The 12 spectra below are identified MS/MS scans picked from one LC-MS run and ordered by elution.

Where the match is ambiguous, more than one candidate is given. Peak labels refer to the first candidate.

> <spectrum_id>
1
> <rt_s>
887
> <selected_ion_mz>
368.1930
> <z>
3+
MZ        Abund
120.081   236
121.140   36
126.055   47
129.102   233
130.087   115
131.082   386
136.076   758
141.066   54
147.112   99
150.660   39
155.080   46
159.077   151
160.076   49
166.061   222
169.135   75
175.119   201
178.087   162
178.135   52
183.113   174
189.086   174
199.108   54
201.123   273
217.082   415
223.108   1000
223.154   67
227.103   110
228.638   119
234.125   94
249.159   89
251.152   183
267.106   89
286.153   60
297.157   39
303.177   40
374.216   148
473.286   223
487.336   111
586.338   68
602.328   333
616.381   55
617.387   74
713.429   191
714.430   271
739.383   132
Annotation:
- 136.076: imm Y
- 175.119: y(1)
- 223.108: a(2)
- 286.153: y(2)-NH3
- 303.177: y(2)
- 374.216: y(3)
- 473.286: y(4)
- 602.328: y(5)
- 739.383: y(6)
Match: SYIHEVAQR (confidence 0.99)
Mods: none
Monoisotopic mass: 1101.5567 Da
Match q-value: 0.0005

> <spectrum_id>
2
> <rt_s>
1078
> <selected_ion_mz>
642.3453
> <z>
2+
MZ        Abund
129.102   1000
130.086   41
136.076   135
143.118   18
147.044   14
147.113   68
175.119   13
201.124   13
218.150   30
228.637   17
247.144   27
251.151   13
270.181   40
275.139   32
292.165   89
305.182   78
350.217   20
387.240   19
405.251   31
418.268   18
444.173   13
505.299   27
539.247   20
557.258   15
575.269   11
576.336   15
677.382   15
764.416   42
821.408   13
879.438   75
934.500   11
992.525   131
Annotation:
- 129.102: y(1)-H2O
- 130.086: y(1)-NH3
- 136.076: imm Y
- 147.113: y(1)
- 201.124: y(2)-NH3
- 218.150: y(2)
- 275.139: b(2)-NH3
- 292.165: b(2)
- 305.182: y(3)
- 387.240: b(3)-H2O
- 405.251: b(3)
- 418.268: y(4)
- 505.299: y(5)
- 576.336: y(6)
- 677.382: y(7)
- 764.416: y(8)
- 879.438: y(9)
- 992.525: y(10)
Match: YKLDSTASISAK (confidence 0.99)
Mods: none
Monoisotopic mass: 1282.6769 Da
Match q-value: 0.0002

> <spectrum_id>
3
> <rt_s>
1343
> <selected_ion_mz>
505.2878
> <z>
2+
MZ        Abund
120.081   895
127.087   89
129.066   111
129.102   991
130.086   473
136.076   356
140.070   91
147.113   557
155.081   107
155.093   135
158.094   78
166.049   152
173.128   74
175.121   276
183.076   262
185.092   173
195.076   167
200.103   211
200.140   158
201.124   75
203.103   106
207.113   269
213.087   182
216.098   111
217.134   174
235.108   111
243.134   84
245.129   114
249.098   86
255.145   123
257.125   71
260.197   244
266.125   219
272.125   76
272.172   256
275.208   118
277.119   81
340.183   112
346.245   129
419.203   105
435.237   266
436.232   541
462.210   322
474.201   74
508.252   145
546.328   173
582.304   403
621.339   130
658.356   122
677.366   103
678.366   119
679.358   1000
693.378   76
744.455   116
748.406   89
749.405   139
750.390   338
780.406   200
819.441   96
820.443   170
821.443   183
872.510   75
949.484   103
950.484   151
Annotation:
- 129.102: y(1)-H2O
- 130.086: y(1)-NH3
- 147.113: y(1)
- 249.098: b(2)-NH3
- 260.197: y(2)
- 266.125: b(2)
- 508.252: b(4)
- 621.339: b(5)
- 744.455: y(6)
- 872.510: y(7)
Match: HQLELELK (confidence 0.99)
Mods: none
Monoisotopic mass: 1008.5604 Da
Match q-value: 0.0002

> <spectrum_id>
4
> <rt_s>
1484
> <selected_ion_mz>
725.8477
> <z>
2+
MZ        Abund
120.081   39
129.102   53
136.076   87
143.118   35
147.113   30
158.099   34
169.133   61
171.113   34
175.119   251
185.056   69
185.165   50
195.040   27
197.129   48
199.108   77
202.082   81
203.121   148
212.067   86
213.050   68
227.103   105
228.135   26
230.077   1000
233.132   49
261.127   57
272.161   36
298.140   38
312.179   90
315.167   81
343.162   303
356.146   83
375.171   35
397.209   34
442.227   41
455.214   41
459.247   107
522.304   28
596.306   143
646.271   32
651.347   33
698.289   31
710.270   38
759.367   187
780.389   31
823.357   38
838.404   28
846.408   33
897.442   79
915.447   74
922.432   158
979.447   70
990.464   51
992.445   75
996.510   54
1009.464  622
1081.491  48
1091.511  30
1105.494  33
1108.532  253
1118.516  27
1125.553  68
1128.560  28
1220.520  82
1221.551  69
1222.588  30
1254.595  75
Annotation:
- 120.081: imm F
- 136.076: imm Y
- 175.119: y(1)
- 202.082: a(2)
- 212.067: b(2)-H2O
- 213.050: b(2)-NH3
- 228.135: internal NL
- 230.077: b(2)
- 312.179: y(2)
- 315.167: a(3)
- 343.162: b(3)
- 442.227: b(4)
- 459.247: y(3)
- 596.306: y(4)
- 759.367: y(5)
- 922.432: y(6)
- 992.445: b(8)
- 1009.464: y(7)
- 1091.511: y(8)-NH3
- 1108.532: y(8)
Match: DNLVSYYHFHR (confidence 0.99)
Mods: none
Monoisotopic mass: 1449.6789 Da
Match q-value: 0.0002
Likely also present: VPEEVNEELAYR (2+, m/z 724.36): b(2) 197.129, b(4) 455.214, y(4) 522.304, y(5) 651.347, y(6) 780.389

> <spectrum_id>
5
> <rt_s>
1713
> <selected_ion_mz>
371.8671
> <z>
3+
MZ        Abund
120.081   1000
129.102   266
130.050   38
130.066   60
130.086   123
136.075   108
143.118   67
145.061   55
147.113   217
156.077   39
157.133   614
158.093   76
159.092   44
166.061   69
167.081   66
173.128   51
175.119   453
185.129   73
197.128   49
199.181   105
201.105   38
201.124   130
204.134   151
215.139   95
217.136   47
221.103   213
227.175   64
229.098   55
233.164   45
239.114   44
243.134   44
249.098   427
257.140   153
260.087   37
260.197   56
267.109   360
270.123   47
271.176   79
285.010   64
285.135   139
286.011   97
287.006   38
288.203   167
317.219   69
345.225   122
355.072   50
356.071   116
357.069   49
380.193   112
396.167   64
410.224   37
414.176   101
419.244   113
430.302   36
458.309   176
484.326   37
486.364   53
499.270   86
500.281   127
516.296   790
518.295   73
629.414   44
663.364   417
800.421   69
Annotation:
- 120.081: imm F
- 157.133: a(2)
- 158.093: y(1)-NH3
- 175.119: y(1)
- 185.129: b(2)
- 201.105: internal PM-CO
- 215.139: internal LE-CO
- 229.098: internal PM
- 239.114: internal EH-CO
- 243.134: internal LE
- 249.098: internal EH-H2O
- 257.140: internal HF-CO
- 267.109: internal EH
- 271.176: y(2)-NH3
- 285.135: internal HF
- 288.203: y(2)
- 380.193: internal LEH
- 396.167: internal EHF-H2O
- 414.176: internal EHF
- 419.244: y(3)
- 499.270: y(4)-NH3
- 516.296: y(4)
- 663.364: y(5)
- 800.421: y(6)
Match: ALEHFPMLR (confidence 0.99)
Mods: none
Monoisotopic mass: 1112.5801 Da
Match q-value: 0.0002

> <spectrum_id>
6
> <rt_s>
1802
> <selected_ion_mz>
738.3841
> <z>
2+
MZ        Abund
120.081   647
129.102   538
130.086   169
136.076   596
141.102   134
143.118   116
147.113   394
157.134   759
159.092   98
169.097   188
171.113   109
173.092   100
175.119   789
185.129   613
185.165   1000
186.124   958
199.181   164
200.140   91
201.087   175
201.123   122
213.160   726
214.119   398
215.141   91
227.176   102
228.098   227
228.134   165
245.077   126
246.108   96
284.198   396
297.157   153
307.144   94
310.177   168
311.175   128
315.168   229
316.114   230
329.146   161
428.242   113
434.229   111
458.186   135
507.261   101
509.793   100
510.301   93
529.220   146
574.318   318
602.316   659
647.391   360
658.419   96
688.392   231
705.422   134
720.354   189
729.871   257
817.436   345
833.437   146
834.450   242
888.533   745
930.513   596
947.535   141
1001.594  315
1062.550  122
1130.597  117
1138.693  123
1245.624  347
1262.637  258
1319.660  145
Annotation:
- 120.081: imm F
- 175.119: y(1)
- 186.124: a(2)
- 214.119: b(2)
- 316.114: internal DEA
- 329.146: b(3)
- 428.242: y(3)-NH3
- 458.186: b(4)
- 509.793: y(8)++
- 529.220: b(5)
- 574.318: y(9)++
- 688.392: y(5)-NH3
- 705.422: y(5)
- 729.871: p-NH3++
- 817.436: y(6)-NH3
- 834.450: y(6)
- 930.513: y(7)-NH3
- 947.535: y(7)
- 1130.597: y(9)-NH3
- 1245.624: y(10)-NH3
- 1262.637: y(10)
Match: NVDEAIEFINRR (confidence 0.99)
Mods: none
Monoisotopic mass: 1474.7528 Da
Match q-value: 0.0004

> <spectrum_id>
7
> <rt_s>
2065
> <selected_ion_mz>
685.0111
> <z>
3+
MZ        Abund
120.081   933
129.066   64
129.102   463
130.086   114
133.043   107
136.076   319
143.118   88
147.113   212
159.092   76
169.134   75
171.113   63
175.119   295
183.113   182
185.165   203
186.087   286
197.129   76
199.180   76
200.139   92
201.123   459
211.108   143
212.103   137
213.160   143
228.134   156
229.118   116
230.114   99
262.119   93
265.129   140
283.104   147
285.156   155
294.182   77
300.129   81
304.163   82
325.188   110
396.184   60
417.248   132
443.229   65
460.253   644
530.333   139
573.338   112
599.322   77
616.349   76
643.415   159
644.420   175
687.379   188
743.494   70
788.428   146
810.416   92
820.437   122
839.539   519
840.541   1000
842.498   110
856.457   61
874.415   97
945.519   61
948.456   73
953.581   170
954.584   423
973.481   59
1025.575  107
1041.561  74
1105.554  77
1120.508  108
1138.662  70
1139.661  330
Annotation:
- 120.081: imm F
- 133.043: imm C(cam)
- 136.076: imm Y
- 175.119: y(1)
- 228.134: internal GIG
- 325.188: internal PNI
- 443.229: y(4)-NH3
- 460.253: y(4)
- 573.338: y(5)
- 599.322: b(5)-NH3
- 616.349: b(5)
- 687.379: y(6)
- 788.428: y(7)
- 820.437: b(7)
- 948.456: y(8)
- 1120.508: y(10)
Match: KYPNIFGIGDC(cam)TNLPTSR (confidence 0.99)
Mods: carbamidomethylation on C11
Monoisotopic mass: 2052.0099 Da
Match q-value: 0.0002

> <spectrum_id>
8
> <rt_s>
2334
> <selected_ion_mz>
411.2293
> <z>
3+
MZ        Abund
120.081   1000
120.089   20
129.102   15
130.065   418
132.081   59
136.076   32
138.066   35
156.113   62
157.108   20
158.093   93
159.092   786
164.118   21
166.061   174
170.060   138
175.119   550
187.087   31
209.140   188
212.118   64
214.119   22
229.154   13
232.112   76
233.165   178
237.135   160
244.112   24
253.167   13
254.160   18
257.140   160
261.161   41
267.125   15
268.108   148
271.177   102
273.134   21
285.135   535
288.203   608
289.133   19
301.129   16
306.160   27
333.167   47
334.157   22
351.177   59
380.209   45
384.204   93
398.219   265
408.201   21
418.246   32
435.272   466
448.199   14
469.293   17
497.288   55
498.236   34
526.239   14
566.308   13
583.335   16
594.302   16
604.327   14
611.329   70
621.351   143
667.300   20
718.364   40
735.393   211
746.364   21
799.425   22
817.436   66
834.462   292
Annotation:
- 120.081: imm F
- 157.108: y(1)-H2O
- 158.093: y(1)-NH3
- 159.092: imm W
- 175.119: y(1)
- 209.140: internal HV-CO
- 214.119: internal VN
- 233.165: a(2)
- 237.135: internal HV
- 257.140: internal FH-CO
- 261.161: b(2)
- 271.177: y(2)-NH3
- 273.134: internal NW-CO
- 285.135: internal FH
- 288.203: y(2)
- 301.129: internal NW
- 306.160: internal WF-CO
- 334.157: internal WF
- 351.177: internal HVN
- 380.209: b(3)-H2O
- 384.204: internal FHV
- 398.219: b(3)
- 418.246: y(3)-NH3
- 435.272: y(3)
- 448.199: internal NWF
- 469.293: a(4)
- 497.288: b(4)
- 583.335: a(5)
- 594.302: b(5)-NH3
- 604.327: y(4)-NH3
- 611.329: b(5)
- 621.351: y(4)
- 718.364: y(5)-NH3
- 735.393: y(5)
- 817.436: y(6)-NH3
- 834.462: y(6)
Match: LFHVNWFLR (confidence 0.99)
Mods: none
Monoisotopic mass: 1230.6662 Da
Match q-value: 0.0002

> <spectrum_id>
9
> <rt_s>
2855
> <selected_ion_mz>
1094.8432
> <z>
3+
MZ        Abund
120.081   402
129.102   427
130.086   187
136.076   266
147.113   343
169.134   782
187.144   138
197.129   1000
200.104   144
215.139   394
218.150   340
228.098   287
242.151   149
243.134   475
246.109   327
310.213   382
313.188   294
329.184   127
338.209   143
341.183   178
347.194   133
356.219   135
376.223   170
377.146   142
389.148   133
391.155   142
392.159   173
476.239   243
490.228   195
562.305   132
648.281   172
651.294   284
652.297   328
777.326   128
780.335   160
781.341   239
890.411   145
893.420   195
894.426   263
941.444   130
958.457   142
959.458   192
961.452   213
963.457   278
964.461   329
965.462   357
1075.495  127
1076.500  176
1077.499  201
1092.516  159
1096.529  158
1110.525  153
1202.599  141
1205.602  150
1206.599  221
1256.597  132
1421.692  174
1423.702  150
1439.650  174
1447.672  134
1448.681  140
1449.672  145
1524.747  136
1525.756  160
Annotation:
- 120.081: imm F
- 129.102: y(1)-H2O
- 130.086: y(1)-NH3
- 147.113: y(1)
- 228.098: b(3)-H2O
- 246.109: b(3)
- 341.183: b(4)-H2O
- 376.223: y(4)
- 562.305: y(5)
- 963.457: y(9)
- 964.461: y(9) isotope
- 965.462: y(9) 2nd isotope
- 1092.516: y(10)-H2O
- 1110.525: y(10)
Match: SGTIFDNFLITDDEKFAEEFGNETWGATK (confidence 0.90)
Mods: none
Monoisotopic mass: 3281.5041 Da
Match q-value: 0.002

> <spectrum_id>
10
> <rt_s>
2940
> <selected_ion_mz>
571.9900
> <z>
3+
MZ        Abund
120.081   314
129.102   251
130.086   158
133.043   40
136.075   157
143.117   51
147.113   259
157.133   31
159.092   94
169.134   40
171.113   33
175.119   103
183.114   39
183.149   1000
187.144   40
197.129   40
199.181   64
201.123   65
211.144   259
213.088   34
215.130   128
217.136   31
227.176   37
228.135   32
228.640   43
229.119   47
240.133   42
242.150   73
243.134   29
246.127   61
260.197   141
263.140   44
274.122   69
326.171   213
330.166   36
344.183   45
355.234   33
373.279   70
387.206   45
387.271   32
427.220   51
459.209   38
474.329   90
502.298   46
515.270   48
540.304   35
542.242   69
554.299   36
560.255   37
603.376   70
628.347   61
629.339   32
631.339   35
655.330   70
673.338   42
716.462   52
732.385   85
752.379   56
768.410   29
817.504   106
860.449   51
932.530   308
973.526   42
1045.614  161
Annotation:
- 133.043: a(1)
- 175.119: y(1)
- 246.127: a(2)
- 274.122: b(2)
- 387.206: b(3)
- 387.271: y(3)
- 502.298: y(4)
- 515.270: b(4)
- 628.347: b(5)
- 631.339: y(5)
- 732.385: y(6)
- 860.449: y(7)
- 973.526: y(8)
Match: C(cam)LLQLILQTEDVIR (confidence 0.90)
Mods: carbamidomethylation on C1
Monoisotopic mass: 1712.9495 Da
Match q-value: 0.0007

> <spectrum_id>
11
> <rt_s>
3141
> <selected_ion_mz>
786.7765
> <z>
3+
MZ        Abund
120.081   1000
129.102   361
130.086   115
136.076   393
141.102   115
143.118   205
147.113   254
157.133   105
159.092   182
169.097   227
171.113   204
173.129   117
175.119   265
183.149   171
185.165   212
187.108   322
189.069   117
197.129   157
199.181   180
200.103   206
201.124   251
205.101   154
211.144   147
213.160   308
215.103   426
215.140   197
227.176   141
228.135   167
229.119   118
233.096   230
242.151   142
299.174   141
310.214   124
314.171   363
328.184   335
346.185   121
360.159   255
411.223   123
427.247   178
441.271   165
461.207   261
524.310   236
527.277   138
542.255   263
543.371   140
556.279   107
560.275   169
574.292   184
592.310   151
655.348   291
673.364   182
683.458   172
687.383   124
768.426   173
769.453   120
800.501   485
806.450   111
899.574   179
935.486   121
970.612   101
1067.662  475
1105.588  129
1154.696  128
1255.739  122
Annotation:
- 120.081: imm F
- 175.119: y(1)
- 189.069: b(2)
- 200.103: internal AGA
- 228.135: internal VAG
- 242.151: internal GAI
- 299.174: internal VAGA
- 543.371: y(5)
- 800.501: y(8)
- 899.574: y(9)
- 970.612: y(10)
- 1067.662: y(11)
- 1154.696: y(12)
- 1255.739: y(13)
Match: GMLSGVVAGAIFTSPAVGSILAAIR (confidence 0.90)
Mods: none
Monoisotopic mass: 2357.3141 Da
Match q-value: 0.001

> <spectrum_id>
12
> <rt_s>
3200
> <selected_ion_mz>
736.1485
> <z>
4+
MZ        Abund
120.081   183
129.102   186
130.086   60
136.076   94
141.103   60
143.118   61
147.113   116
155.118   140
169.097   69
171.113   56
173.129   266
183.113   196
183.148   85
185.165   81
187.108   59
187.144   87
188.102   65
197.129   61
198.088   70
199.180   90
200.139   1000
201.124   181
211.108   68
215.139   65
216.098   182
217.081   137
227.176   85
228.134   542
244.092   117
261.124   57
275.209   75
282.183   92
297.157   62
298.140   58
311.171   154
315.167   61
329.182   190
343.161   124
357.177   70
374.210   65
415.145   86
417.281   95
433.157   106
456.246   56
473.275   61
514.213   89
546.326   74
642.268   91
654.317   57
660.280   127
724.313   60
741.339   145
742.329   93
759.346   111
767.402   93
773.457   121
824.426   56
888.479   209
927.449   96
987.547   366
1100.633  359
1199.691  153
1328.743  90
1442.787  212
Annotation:
- 129.102: y(1)-H2O
- 130.086: y(1)-NH3
- 147.113: y(1)
- 169.097: internal VS-H2O
- 173.129: internal LS-CO
- 183.113: internal LS-H2O
- 187.108: internal VS
- 187.144: internal TI-CO
- 188.102: internal NT-CO
- 197.129: internal TI-H2O
- 198.088: internal NT-H2O
- 199.180: internal IL-CO
- 200.139: a(2)
- 201.124: internal LS
- 211.108: b(2)-NH3
- 215.139: internal TI
- 216.098: internal NT
- 217.081: internal SE
- 227.176: internal IL
- 228.134: b(2)
- 244.092: internal NE
- 275.209: y(2)
- 297.157: b(3)-H2O
- 298.140: b(3)-NH3
- 311.171: internal LNT-H2O
- 315.167: b(3)
- 329.182: internal LNT
- 343.161: internal NEV
- 357.177: internal INE
- 417.281: y(4)
- 433.157: internal SEDT
- 456.246: internal INEV
- 546.326: y(5)
- 642.268: b(6)-H2O
- 660.280: b(6)
- 741.339: b(7)-H2O
- 742.329: b(7)-NH3
- 759.346: b(7)
- 773.457: y(7)
- 888.479: y(8)
- 927.449: b(9)-H2O
- 987.547: y(9)
- 1100.633: y(10)
- 1199.691: y(11)
- 1328.743: y(12)
- 1442.787: y(13)
Match: NLSEDTVVSILNTINEVIVDNLEAAKK (confidence 0.99)
Mods: none
Monoisotopic mass: 2940.5655 Da
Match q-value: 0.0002

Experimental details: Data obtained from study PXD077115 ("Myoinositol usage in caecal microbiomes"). Species: Gallus gallus. Recorded for this sample: material: enrichment culture cell pellet from caecal digesta; treatment: 13C-labelled myo-inositol, 1 mM; dose: 1 mM; time: 8 hour incubation; medium: anaerobic minimal medium, 39 °C. The protease here was trypsin. MS2 spectra: HCD, acquired on Q Exactive HF.